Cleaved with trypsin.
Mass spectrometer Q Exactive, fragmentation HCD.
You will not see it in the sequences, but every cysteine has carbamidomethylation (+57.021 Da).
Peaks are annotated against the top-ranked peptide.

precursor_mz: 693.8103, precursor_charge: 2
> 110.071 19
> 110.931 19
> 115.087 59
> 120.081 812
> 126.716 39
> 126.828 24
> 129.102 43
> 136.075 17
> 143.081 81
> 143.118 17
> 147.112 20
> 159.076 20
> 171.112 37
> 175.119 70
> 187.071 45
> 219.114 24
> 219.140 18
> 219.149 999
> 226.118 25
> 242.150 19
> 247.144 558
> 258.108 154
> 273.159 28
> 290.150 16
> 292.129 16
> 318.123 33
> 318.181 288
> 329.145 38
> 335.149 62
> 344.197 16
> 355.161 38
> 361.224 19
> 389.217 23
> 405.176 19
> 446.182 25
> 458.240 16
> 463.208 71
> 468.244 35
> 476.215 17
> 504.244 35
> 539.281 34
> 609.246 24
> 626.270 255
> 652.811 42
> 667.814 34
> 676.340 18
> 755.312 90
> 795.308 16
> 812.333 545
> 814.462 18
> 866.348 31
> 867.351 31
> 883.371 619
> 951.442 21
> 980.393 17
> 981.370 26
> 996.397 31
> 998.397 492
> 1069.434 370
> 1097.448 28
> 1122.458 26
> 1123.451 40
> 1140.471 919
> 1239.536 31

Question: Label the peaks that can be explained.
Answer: 175.119 = y1, 335.149 = y2, 463.208 = y3, 626.270 = y4, 755.312 = y5, 812.333 = y6, 883.371 = y7, 998.397 = y8, 1069.434 = y9, 1140.471 = y10, 1239.536 = y11, 247.144 = b2, 318.181 = b3, 389.217 = b4, 504.244 = b5, 318.123 = y2-NH3, 446.182 = y3-NH3, 609.246 = y4-NH3, 795.308 = y6-NH3, 866.348 = y7-NH3, 980.393 = y8-H2O, 981.370 = y8-NH3, 1122.458 = y10-H2O, 1123.451 = y10-NH3, 219.149 = a2, 361.224 = a4, 115.087 = int. AA-CO, 143.081 = int. AA, 143.118 = int. VA-CO, 159.076 = int. AD-CO, 171.112 = int. VA, 187.071 = int. AD, 242.150 = int. VAA, 258.108 = int. AAD, 292.129 = int. YQ, 329.145 = int. AADA, 120.081 = immonium F, 136.075 = immonium Y, 867.351 = y7-NH3 isotope

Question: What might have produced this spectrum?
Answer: FVAADAGEYQCR (confident, 99%)

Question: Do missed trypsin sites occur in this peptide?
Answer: None were missed.

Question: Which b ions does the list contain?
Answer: b2, b3, b4 and b5.